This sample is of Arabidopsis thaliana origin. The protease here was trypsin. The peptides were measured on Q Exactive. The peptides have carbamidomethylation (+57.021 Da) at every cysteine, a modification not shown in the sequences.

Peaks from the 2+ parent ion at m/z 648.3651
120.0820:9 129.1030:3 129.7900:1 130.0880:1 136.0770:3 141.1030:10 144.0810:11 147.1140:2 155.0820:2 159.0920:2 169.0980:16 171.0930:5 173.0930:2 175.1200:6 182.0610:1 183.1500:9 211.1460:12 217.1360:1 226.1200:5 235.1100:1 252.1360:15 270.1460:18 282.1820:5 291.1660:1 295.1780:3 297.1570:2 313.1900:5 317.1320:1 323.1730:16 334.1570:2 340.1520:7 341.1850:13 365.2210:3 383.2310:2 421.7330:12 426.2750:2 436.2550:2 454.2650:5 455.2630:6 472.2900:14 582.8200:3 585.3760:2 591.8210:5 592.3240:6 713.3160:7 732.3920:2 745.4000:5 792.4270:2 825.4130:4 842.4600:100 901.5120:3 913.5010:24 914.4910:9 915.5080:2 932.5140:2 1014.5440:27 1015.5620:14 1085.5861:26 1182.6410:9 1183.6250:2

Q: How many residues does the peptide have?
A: Length: 12 residues.

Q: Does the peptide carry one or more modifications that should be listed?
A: None to report.

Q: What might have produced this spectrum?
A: IPATAPCIPSIR
Confidence: almost certain

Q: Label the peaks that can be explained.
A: 175.1200: y(1) | 472.2900: y(4) | 585.3760: y(5) | 745.4000: y(6) | 842.4600: y(7) | 421.7330: y(7)++ | 913.5010: y(8) | 1014.5440: y(9) | 1085.5861: y(10) | 1182.6410: y(11) | 591.8210: y(11)++ | 211.1460: b(2) | 282.1820: b(3) | 383.2310: b(4) | 454.2650: b(5) | 455.2630: y(4)-NH3 | 582.8200: y(11)-H2O++ | 365.2210: b(4)-H2O | 436.2550: b(5)-H2O | 183.1500: a(2) | 426.2750: a(5) | 141.1030: internal PA-CO | 155.0820: internal AT-H2O | 169.0980: internal PA | 173.0930: internal AT | 252.1360: internal PAT-H2O | 270.1460: internal PAT | 341.1850: internal PATA | 592.3240: y(11)++ iso1

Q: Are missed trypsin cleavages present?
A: No missed sites.

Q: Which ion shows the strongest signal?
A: m/z 842.4600 = y(7); the last 7 residues (PCIPSIR), charge 1+.